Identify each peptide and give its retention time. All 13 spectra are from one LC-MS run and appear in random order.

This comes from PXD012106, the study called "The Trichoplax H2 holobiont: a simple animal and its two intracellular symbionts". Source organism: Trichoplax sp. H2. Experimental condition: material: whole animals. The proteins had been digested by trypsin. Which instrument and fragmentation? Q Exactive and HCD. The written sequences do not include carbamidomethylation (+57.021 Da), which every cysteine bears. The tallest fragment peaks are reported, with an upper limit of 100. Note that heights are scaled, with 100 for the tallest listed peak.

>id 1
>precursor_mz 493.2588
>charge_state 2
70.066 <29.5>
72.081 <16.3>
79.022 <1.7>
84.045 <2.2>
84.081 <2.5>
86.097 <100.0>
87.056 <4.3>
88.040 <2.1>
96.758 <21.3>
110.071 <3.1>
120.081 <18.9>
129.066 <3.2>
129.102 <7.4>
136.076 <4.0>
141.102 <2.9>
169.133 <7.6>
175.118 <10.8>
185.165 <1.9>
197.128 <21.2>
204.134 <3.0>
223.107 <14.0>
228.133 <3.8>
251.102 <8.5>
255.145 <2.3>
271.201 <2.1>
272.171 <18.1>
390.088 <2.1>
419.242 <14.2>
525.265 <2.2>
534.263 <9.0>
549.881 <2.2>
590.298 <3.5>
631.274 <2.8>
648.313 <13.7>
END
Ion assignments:
y1 +R	175.118
y2 +P	272.171
y3 +F	419.242
y4 +D	534.263
y5 +N	648.313
y2-NH3	255.145
y5-NH3	631.274
a1	84.045
a2	197.128
LN internal	228.133
immonium P	70.066
immonium L/I	86.097
immonium N	87.056
immonium D	88.040
immonium F	120.081
Sequence: (-17.03)-QILNDFPR
Posterior probability: 0.99
RT (min): 263.1

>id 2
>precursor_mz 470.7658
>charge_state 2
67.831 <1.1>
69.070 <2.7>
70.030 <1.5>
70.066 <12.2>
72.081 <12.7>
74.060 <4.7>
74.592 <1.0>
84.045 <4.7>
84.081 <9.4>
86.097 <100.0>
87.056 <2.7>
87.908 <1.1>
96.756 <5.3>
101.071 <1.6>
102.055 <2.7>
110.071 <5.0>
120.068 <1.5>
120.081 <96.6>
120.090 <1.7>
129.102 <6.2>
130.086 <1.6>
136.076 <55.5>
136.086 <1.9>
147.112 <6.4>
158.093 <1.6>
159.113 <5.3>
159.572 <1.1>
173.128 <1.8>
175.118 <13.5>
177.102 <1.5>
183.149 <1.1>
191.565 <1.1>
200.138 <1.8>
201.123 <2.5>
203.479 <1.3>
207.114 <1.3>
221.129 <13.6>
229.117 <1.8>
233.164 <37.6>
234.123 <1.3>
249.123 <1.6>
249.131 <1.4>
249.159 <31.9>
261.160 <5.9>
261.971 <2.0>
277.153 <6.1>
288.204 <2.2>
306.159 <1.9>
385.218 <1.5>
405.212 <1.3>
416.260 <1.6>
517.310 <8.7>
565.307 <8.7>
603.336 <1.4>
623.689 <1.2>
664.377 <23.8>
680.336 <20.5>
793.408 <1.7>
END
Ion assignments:
y1 +R	175.118
y2 +L	288.204
y3 +Q	416.260
y4 +T	517.310
y5 +F	664.377
b2 +LY	277.153
y1-NH3	158.093
y6-H2O²⁺	405.212
a2	249.159
FT-CO internal	221.129
FT internal	249.123
immonium T	74.060
immonium Q-NH3	84.045
immonium L/I	86.097
immonium Q	101.071
immonium F	120.081
immonium Y	136.076
Sequence: LYFTQLR
Posterior probability: 0.98
RT (min): 157.6

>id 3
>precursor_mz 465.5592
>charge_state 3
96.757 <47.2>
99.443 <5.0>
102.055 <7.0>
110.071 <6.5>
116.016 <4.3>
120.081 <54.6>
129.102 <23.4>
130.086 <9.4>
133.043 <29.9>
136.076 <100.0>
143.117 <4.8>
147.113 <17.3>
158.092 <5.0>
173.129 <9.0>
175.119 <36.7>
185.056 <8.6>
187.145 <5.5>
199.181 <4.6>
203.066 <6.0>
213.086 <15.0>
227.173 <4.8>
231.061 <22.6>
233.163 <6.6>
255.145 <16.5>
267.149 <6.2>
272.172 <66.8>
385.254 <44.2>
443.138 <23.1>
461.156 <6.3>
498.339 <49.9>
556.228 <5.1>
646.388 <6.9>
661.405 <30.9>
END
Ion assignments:
y1 +R	175.119
y2 +P	272.172
y3 +I	385.254
y4 +I	498.339
y5 +Y	661.405
b2 +DD	231.061
b4 +ET	461.156
y1-NH3	158.092
y2-NH3	255.145
b4-H2O	443.138
b5-H2O	556.228
a2	203.066
II-CO internal	199.181
II internal	227.173
immonium E	102.055
immonium C(cam)	133.043
immonium Y	136.076
Sequence: DDETLCYIIPR
Posterior probability: 0.99
RT (min): 250.5

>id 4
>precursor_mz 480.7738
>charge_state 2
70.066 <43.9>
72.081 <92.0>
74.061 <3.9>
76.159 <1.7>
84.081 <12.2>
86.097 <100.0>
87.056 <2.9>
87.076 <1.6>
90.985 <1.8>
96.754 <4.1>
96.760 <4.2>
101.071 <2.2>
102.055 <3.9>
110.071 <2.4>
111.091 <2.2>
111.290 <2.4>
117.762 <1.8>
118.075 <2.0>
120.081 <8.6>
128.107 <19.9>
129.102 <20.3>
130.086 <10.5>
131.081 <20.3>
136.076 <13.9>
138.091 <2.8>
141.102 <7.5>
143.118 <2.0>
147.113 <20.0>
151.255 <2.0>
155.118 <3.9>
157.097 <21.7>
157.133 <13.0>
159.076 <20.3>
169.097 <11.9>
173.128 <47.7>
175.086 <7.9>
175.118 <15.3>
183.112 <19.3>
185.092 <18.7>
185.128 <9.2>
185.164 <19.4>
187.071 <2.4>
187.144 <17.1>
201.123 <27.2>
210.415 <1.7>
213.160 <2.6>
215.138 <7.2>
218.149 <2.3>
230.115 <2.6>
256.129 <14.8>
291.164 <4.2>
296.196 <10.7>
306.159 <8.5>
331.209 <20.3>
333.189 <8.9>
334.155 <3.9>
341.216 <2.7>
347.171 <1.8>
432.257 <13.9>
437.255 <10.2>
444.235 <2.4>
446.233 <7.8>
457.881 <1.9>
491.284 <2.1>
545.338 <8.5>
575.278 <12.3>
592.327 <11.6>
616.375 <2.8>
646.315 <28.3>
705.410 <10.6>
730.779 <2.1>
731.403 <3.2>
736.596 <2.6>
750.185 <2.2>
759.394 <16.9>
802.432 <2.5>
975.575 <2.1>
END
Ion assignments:
y1 +K	147.113
y3 +SG	291.164
y5 +SL	491.284
y6 +T	592.327
y7 +I	705.410
y9²⁺ +PA	437.255
b2 +SP	185.092
b3 +A	256.129
y1-H2O	129.102
y1-NH3	130.086
a2	157.097
immonium P	70.066
immonium T	74.061
immonium K-NH3	84.081
immonium L/I	86.097
Sequence: SPAITSLSGK
Posterior probability: 0.99
Another precursor seems to contribute: SAADAIVSAR, charge 2, m/z 480.76; its peaks: b2 159.076, y1 175.118, b3 230.115, y3 333.189, y4 432.257, y5 545.338, y6 616.375, y7 731.403
RT (min): 83.0

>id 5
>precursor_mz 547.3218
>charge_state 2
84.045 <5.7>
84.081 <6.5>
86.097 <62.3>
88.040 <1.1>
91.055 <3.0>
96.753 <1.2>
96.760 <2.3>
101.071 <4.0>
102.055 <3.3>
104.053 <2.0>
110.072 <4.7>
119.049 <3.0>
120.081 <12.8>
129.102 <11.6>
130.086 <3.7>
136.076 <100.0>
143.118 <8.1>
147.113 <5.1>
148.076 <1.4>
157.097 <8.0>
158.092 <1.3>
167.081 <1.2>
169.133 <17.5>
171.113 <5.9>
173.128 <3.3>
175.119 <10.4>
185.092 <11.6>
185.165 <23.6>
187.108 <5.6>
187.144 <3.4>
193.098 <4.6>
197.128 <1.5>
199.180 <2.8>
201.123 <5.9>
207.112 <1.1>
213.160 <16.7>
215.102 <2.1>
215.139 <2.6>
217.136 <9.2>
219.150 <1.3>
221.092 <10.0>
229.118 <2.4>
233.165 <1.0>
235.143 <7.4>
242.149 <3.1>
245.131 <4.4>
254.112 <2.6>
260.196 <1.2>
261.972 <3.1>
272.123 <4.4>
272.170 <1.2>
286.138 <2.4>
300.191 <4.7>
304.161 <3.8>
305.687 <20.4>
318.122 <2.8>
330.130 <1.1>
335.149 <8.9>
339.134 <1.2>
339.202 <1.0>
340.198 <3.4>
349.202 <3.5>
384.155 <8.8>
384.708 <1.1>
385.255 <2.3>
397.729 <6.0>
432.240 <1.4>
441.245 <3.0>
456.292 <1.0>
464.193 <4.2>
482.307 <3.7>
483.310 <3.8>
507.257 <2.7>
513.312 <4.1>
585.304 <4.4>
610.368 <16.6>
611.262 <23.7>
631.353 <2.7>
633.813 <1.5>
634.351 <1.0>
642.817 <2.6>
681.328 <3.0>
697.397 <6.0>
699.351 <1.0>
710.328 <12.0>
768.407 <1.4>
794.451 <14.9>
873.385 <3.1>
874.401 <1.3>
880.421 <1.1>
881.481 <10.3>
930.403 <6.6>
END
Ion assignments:
y1 +R	175.119
y2 +P	272.170
y3 +L	385.255
y4 +A	456.292
y5 +G	513.312
y6 +P	610.368
y6²⁺	305.687
y7 +S	697.397
y7²⁺	349.202
y8 +P	794.451
y8²⁺	397.729
y9 +S	881.481
y9²⁺	441.245
b2 +VL	213.160
b3 +S	300.191
y1-NH3	158.092
y7-H2O²⁺	340.198
y9-H2O²⁺	432.240
a2	185.165
GAL internal	242.149
SPS-H2O internal	254.112
SPS internal	272.123
PGAL internal	339.202
immonium L/I	86.097
Sequence: VLSPSPGALPR
Posterior probability: 0.99
Another precursor seems to contribute: YGYVFECR, charge 2, m/z 547.24; its peaks: b2 221.092, y2 335.149, b3 384.155, y3 464.193, y4 611.262, y5 710.328
RT (min): 130.3

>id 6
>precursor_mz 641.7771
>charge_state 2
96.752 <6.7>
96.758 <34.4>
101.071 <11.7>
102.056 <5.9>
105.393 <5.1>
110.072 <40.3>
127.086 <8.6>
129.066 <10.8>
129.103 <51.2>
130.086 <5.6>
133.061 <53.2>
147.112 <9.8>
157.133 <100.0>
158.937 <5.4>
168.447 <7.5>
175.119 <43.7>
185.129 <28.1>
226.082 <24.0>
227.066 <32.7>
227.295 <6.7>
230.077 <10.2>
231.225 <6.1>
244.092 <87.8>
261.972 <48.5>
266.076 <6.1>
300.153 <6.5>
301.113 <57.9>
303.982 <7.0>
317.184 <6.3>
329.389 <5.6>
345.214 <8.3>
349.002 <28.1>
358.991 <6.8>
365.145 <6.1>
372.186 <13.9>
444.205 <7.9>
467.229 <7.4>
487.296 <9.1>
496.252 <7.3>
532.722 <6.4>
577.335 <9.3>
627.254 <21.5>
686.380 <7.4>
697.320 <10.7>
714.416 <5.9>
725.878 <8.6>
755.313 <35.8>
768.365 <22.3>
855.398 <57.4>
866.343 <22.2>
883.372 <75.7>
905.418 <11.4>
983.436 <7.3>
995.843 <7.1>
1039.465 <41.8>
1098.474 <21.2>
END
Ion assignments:
y1 +R	175.119
y3 +YE	467.229
y4 +C	627.254
y5 +Q	755.313
y6 +Q	883.372
y8 +GV	1039.465
b2 +DQ	244.092
b3 +G	301.113
y6-NH3	866.343
b2-H2O	226.082
b2-NH3	227.066
immonium Q	101.071
immonium E	102.056
Sequence: DQGVQQCYER
Posterior probability: 0.99
Another precursor seems to contribute: AIDQSANSASYR, charge 2, m/z 641.80; its peaks: b2 185.129, b3 300.153, y4 496.252, y7 768.365, y8 855.398, y10 1098.474
RT (min): 53.5

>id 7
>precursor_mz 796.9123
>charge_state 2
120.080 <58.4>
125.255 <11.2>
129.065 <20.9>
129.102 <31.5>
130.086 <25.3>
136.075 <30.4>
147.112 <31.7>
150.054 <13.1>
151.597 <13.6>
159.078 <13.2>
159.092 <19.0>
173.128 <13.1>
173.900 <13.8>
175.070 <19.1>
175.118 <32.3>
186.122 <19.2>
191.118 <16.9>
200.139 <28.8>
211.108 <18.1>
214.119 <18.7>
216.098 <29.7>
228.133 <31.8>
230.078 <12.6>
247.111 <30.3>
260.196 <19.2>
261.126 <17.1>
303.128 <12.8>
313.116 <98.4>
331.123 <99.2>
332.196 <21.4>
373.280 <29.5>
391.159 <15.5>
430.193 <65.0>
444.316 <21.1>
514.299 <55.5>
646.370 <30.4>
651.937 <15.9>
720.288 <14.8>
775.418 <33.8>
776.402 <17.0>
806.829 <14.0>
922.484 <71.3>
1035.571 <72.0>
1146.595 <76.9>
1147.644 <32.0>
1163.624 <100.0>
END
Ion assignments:
y1 +K	147.112
y2 +L	260.196
y3 +I	373.280
y4 +A	444.316
y6 +SD	646.370
y7 +E	775.418
y8 +F	922.484
y9 +L	1035.571
y10 +Q	1163.624
b3 +DSQ	331.123
b4 +V	430.193
y1-H2O	129.102
y1-NH3	130.086
y10-NH3	1146.595
b3-H2O	313.116
a2	175.070
a3	303.128
QV-CO internal	200.139
SQ internal	216.098
QV internal	228.133
immonium F	120.080
Sequence: DSQVQLFESDAILK
Posterior probability: 0.99
RT (min): 267.3

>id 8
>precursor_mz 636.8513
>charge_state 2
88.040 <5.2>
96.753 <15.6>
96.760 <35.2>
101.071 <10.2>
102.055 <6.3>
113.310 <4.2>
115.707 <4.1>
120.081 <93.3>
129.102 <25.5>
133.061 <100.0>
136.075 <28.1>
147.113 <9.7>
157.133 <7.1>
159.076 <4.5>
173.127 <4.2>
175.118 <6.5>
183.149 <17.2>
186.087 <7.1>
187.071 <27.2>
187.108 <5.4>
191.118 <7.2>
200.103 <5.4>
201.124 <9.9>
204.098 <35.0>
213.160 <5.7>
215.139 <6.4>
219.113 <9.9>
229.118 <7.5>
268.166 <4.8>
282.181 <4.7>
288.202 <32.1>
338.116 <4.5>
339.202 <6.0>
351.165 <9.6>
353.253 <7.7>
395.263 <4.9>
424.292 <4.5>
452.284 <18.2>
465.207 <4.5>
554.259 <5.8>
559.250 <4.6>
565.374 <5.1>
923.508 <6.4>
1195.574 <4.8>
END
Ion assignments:
y1 +N	133.061
y2 +A	204.098
y3 +F	351.165
b3 +LGP	268.166
b5 +IA	452.284
b6 +I	565.374
y2-H2O	186.087
y2-NH3	187.071
a5	424.292
SV internal	187.108
FA-CO internal	191.118
FA internal	219.113
PIA internal	282.181
GPIA internal	339.202
PIAI internal	395.263
immonium F	120.081
Sequence: LGPIAIGNSVFAN
Posterior probability: 0.99
RT (min): 304.6

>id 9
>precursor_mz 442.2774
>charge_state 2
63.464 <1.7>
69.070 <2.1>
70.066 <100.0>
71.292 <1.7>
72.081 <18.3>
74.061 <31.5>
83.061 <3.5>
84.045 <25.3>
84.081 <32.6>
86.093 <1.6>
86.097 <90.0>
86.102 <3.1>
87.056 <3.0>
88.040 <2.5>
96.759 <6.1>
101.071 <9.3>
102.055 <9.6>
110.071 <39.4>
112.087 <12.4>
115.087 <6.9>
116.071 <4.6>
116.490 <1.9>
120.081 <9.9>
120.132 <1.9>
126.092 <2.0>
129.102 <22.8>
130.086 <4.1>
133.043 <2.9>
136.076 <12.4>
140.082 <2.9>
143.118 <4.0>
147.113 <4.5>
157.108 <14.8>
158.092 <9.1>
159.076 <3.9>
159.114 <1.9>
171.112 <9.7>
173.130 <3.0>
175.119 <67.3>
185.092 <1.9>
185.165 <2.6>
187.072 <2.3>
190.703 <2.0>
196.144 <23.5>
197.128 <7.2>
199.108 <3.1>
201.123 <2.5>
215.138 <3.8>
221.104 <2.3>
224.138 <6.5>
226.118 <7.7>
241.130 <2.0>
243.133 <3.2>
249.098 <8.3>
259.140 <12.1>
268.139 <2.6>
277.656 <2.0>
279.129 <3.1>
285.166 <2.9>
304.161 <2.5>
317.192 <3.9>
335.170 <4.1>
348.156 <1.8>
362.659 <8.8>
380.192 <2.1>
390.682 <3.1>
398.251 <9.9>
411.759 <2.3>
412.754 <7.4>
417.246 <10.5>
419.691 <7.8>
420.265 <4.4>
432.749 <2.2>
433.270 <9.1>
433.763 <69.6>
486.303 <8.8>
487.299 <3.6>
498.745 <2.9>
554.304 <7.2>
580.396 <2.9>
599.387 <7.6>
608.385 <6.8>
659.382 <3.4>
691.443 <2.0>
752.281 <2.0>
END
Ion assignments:
y1 +R	175.119
y4 +PIT	486.303
y5 +L	599.387
b2 +RQ	285.166
b3 +L	398.251
b5 +PI	608.385
y1-H2O	157.108
y1-NH3	158.092
y2-NH3	259.140
b2-NH3	268.139
a5	580.396
precursor-H2O²⁺	433.270
precursor-NH3²⁺	433.763
IT-H2O internal	197.128
IT internal	215.138
immonium P	70.066
immonium T	74.061
immonium Q-NH3	84.045
immonium L/I	86.097
immonium Q	101.071
immonium R-NH3	112.087
Sequence: RQLPITR
Posterior probability: 0.95
RT (min): 50.4

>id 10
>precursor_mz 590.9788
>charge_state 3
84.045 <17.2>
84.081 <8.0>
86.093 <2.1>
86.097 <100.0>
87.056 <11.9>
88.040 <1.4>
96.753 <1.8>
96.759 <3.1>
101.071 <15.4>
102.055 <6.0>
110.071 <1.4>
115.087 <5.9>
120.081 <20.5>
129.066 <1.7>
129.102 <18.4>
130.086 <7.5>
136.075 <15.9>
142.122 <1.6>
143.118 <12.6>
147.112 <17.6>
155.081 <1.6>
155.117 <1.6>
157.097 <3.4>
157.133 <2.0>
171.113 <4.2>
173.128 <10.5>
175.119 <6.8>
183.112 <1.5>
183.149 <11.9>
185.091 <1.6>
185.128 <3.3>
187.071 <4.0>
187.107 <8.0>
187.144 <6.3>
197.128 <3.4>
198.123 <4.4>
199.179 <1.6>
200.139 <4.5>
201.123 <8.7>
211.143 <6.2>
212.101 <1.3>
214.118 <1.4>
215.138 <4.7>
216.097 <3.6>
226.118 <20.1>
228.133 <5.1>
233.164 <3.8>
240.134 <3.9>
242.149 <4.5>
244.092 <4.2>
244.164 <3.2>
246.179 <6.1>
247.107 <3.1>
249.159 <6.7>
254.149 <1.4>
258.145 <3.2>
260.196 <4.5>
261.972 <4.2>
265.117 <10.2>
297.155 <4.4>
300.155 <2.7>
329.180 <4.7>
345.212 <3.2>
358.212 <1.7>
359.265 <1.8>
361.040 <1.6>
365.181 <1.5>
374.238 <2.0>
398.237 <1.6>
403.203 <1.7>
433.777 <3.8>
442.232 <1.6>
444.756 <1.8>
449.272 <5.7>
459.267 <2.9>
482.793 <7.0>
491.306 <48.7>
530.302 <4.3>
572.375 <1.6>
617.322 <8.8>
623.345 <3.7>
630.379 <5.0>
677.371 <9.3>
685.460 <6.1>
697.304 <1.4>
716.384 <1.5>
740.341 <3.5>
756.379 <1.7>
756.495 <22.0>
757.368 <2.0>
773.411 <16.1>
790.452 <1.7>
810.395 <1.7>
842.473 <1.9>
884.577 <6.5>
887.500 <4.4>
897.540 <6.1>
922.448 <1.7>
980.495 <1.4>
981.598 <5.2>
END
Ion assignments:
y1 +K	147.112
y2 +L	260.196
y3 +N	374.238
y5 +NE	617.322
y6 +V	716.384
y7 +G	773.411
b2 +IT	215.138
b3 +N	329.180
b7	757.368
y1-H2O	129.102
y1-NH3	130.086
y7-NH3	756.379
y8-H2O²⁺	442.232
b2-H2O	197.128
b7-NH3	740.341
b9-H2O	980.495
a2	187.144
LEG internal	300.155
LQGV internal	398.237
immonium E-H2O	84.045
immonium K-NH3	84.081
immonium L/I	86.097
immonium N	87.056
immonium Q	101.071
immonium E	102.055
Sequence: ITNLEGELQGVNENLK
Posterior probability: 0.99
RT (min): 205.3

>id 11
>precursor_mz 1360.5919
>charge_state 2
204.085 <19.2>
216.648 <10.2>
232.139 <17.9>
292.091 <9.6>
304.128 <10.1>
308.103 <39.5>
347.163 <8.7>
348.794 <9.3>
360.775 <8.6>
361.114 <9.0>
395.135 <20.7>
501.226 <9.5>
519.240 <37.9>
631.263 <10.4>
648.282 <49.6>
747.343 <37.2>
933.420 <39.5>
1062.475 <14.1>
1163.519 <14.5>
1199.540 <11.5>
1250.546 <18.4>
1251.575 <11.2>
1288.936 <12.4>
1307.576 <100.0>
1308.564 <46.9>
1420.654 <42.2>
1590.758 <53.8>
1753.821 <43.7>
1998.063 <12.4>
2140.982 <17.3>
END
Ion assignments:
y4	519.240
y5 +E	648.282
y6 +V	747.343
y7 +W	933.420
y8 +E	1062.475
y9 +T	1163.519
y10 +S	1250.546
y11 +G	1307.576
y12 +I	1420.654
y14 +GL	1590.758
y15 +Y	1753.821
b2 +FC	308.103
b3 +S	395.135
y4-H2O	501.226
y5-NH3	631.263
Sequence: FCSWGAEEYGLIGSTEWVEENEK
Posterior probability: 0.99
RT (min): 395.7

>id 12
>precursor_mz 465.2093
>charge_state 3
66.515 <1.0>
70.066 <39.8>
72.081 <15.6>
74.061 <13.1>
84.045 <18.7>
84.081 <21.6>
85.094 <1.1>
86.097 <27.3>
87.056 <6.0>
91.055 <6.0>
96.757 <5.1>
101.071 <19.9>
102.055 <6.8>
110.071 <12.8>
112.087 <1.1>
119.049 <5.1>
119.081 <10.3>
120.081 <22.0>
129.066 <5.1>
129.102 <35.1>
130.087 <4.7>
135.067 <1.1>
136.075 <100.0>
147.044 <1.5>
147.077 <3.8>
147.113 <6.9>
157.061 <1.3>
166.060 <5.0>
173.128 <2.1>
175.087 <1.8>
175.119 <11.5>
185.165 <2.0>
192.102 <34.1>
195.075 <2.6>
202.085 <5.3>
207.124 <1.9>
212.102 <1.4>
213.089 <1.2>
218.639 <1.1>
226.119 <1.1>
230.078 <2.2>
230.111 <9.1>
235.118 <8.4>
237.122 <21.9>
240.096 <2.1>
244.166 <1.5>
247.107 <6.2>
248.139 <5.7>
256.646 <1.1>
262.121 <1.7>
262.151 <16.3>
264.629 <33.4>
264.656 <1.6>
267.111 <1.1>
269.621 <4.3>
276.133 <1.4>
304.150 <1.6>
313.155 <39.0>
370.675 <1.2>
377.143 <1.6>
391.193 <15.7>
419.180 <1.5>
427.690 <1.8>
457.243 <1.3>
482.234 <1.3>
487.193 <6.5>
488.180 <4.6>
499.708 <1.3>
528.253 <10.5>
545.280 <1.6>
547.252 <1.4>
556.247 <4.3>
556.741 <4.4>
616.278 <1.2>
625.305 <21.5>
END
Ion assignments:
y1 +R	175.119
y2 +S	262.151
y3 +E	391.193
y4 +H	528.253
y4²⁺	264.629
y5 +P	625.305
y5²⁺	313.155
y7²⁺ +ND	427.690
y5-H2O²⁺	304.150
y7-NH3²⁺	419.180
y9-H2O²⁺	556.247
y9-NH3²⁺	556.741
b2-H2O	247.107
a2	237.122
PH-CO internal	207.124
ND internal	230.078
PH internal	235.118
QF-CO internal	248.139
HE internal	267.111
QF internal	276.133
FND internal	377.143
immonium P	70.066
immonium T	74.061
immonium E-H2O	84.045
immonium N	87.056
immonium Q	101.071
immonium E	102.055
immonium H	110.071
immonium R-NH3	112.087
immonium F	120.081
immonium Y	136.075
Sequence: YTQFNDPHESR
Posterior probability: 0.99
RT (min): 49.8

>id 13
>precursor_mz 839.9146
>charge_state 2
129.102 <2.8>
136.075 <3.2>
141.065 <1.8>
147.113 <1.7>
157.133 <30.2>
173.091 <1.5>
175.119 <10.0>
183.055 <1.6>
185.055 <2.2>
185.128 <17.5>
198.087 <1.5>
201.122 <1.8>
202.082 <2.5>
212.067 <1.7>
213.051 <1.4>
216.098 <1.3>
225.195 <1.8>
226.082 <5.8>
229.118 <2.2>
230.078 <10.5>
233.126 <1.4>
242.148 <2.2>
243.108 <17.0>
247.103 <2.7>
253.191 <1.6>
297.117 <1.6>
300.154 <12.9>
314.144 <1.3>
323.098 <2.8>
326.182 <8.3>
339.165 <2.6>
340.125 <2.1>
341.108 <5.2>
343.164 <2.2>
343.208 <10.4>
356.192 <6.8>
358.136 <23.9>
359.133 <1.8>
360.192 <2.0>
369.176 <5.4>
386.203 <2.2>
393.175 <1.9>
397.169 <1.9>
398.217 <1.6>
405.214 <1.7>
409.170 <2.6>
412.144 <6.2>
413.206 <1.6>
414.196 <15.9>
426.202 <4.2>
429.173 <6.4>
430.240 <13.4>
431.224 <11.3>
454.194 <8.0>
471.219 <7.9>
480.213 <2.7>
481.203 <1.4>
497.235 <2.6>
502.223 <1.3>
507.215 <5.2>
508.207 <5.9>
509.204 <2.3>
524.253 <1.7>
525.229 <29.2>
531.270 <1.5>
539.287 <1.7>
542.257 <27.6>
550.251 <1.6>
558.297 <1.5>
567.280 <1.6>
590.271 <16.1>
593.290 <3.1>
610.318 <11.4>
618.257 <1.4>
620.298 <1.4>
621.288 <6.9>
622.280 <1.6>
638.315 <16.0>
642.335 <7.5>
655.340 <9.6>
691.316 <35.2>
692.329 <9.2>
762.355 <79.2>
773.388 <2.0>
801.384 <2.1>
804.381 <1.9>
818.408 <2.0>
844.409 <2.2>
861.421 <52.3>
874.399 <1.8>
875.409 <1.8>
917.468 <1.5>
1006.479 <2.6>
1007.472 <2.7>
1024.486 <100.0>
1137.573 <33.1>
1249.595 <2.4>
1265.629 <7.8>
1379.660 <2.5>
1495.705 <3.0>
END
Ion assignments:
y1 +R	175.119
y3 +PA	343.208
y4 +S	430.240
y5 +C	590.271
y6 +T	691.316
y7 +A	762.355
y8 +V	861.421
y9 +Y	1024.486
y10 +I	1137.573
y11 +Q	1265.629
y12 +N	1379.660
b2 +AL	185.128
b3 +D	300.154
b4 +N	414.196
b5 +Q	542.257
b6 +I	655.340
b7 +Y	818.408
b8 +V	917.468
b11 +ATC	1249.595
y3-NH3	326.182
y9-H2O	1006.479
y9-NH3	1007.472
b4-NH3	397.169
b5-NH3	525.229
b6-NH3	638.315
b7-NH3	801.384
a2	157.133
a4	386.203
AT internal	173.091
LD-CO internal	201.122
DN-CO internal	202.082
LD internal	229.118
DN internal	230.078
QI internal	242.148
NQ internal	243.108
NQI internal	356.192
DNQ internal	358.136
QIY internal	405.214
LDNQ internal	471.219
immonium Y	136.075
Sequence: ALDNQIYVATCSPAR
Posterior probability: 0.99
RT (min): 159.2